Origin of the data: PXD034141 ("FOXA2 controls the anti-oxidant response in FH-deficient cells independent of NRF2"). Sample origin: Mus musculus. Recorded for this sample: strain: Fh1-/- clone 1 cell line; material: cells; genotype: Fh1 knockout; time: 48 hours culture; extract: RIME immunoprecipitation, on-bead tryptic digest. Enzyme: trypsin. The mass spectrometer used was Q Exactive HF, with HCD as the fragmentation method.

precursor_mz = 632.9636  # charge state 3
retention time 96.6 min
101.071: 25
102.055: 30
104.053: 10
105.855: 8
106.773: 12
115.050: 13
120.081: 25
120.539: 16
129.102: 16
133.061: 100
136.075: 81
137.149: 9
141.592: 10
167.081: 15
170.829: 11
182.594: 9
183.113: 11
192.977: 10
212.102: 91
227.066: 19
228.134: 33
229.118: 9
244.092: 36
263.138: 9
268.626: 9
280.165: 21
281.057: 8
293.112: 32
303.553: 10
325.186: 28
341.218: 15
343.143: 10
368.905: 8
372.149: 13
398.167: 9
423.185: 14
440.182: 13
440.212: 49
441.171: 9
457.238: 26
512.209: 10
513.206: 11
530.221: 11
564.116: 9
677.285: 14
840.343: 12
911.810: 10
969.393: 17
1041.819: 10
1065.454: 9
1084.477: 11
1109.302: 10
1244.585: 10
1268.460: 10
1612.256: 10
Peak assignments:
m/z 101.071: immonium Q
m/z 102.055: immonium E
m/z 104.053: immonium M
m/z 115.050: y1-H2O
m/z 120.081: immonium F
m/z 133.061: y1
m/z 136.075: immonium Y
m/z 212.102: int. PN
m/z 227.066: b2-NH3
m/z 228.134: y2-H2O
m/z 229.118: y2-NH3
m/z 244.092: b2
m/z 293.112: int. YE
m/z 325.186: int. PNL
m/z 341.218: int. ILN
m/z 343.143: int. NMP
m/z 372.149: b3
m/z 440.182: int. FYE
m/z 440.212: y4-NH3
m/z 441.171: b4-H2O
m/z 457.238: y4
m/z 512.209: b5-H2O
m/z 530.221: b5
m/z 677.285: b6
m/z 840.343: b7
m/z 969.393: b8
m/z 1065.454: b9-NH3
Peptide call: DQQSAFYEILNMPNLN, 0.99
PTMs: none | Chemical formula: C83H125N21O28S | Error: -1.8 ppm | Share of listed intensity explained: 71% | Protein: Immunoglobulin G-binding protein A (spa, P38507) | Position in protein: 103-118 | Measured neutral mass: 1895.869 Da